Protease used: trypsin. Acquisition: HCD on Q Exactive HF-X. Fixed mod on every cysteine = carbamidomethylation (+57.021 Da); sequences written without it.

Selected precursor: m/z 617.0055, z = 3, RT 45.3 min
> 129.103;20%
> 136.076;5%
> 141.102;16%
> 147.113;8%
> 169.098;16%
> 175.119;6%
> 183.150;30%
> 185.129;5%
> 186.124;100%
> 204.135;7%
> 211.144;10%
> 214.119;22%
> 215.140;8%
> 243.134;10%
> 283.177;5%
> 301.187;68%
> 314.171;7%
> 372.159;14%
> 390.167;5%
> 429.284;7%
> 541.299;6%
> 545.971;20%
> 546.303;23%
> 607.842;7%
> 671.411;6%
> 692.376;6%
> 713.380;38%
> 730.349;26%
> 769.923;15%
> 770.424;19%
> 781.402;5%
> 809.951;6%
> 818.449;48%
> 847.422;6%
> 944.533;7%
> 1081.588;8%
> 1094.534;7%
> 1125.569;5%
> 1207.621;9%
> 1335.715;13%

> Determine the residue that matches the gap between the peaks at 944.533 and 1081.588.
Gap: 137.055 | Match: histidine (H) | Residue mass: 137.059

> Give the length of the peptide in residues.
It has 17 residues.

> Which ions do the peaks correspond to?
[(129.103, "y1-H2O"), (147.113, "y1"), (186.124, "y2-H2O"), (204.135, "y2"), (283.177, "y3-H2O"), (301.187, "y3"), (429.284, "y4"), (541.299, "y9^2+"), (671.411, "y6"), (713.380, "y13^2+"), (944.533, "y8"), (1081.588, "y9")]

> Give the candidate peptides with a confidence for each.
1. NIPVGSTVHCIELKPGK | 99%